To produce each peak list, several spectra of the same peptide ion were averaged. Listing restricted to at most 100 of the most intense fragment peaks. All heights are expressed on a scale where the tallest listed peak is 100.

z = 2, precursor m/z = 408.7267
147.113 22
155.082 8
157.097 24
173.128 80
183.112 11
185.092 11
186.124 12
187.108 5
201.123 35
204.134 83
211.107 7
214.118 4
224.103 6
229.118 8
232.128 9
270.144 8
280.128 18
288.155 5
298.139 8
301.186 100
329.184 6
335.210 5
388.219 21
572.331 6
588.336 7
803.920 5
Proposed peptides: {"S(+27.99)LSLSPGK": "weak", "(+27.99)-SLSLSPGK": "very weak", "SLS(+27.99)LSPGK": "very weak"}
Explained peaks for the leading candidate: y1 = 147.11 | y2 = 204.13 | y3 = 301.19 | y4 = 388.22 | y6 = 588.34 | b2 = 229.12 | y2-H2O = 186.12 | y2-NH3 = 187.11 | b2-H2O = 211.11 | b3-H2O = 298.14 | a2 = 201.12 | a3 = 288.16 | internal PG = 155.08 | internal SP-CO = 157.10 | internal SP = 185.09

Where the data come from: Fragmentation: HCD.